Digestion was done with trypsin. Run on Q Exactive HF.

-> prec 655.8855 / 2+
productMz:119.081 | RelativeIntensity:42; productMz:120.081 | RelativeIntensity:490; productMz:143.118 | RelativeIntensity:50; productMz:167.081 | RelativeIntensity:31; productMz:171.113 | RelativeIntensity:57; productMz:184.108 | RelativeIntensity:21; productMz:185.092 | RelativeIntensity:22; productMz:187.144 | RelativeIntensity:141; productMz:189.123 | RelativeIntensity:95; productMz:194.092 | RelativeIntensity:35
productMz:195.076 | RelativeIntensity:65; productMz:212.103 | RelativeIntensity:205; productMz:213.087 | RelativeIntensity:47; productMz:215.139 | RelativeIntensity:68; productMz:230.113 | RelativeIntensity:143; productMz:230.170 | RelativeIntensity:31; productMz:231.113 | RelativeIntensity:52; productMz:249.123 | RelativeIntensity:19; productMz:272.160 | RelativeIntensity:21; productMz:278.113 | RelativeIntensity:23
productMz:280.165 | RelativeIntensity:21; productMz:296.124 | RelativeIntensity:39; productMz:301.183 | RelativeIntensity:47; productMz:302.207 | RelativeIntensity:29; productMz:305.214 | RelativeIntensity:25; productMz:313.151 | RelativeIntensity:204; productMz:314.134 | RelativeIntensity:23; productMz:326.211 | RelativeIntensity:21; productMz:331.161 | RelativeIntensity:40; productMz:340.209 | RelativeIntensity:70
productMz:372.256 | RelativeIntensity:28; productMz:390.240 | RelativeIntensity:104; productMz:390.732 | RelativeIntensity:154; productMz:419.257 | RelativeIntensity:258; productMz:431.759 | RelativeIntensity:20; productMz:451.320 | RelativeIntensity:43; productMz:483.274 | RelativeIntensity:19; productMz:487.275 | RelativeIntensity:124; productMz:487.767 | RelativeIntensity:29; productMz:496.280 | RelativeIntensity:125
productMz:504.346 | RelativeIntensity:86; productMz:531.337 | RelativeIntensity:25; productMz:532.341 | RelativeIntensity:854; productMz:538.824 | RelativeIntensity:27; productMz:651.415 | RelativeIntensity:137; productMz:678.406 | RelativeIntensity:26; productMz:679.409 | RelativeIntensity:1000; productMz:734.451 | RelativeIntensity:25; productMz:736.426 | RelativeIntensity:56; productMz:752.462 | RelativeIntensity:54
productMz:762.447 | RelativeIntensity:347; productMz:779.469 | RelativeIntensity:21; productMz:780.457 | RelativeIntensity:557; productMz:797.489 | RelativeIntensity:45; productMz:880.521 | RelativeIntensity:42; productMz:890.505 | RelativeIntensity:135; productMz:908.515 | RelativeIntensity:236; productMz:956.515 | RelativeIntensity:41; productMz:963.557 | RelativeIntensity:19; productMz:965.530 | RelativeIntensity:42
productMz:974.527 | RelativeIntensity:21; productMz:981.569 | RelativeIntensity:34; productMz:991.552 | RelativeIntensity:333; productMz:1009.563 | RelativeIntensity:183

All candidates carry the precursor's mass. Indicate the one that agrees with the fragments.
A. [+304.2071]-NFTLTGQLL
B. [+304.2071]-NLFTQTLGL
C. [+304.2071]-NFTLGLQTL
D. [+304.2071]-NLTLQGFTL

Select B ([+304.2071]-NLFTQTLGL). Totals of matched b and y ions: 2 for A, 8 for B, 2 for C and 2 for D.

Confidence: near certain, 99%
Peaks accounted for:
120.081 → Imm-F
171.113 → y2-H2O
187.144 → internal TL-CO
189.123 → y2
212.103 → internal TQ-H2O
215.139 → internal TL
230.113 → internal TQ
231.113 → internal FT-H2O
249.123 → internal FT
272.160 → internal TLG
302.207 → y3
305.214 → intact tag
313.151 → internal TQT-H2O
331.161 → internal TQT
419.257 → b1
504.346 → a2
532.341 → b2
651.415 → a3
679.409 → b3
752.462 → a4
762.447 → b4-H2O
780.457 → b4
880.521 → a5
890.505 → b5-H2O
908.515 → b5
981.569 → a6
991.552 → b6-H2O
1009.563 → b6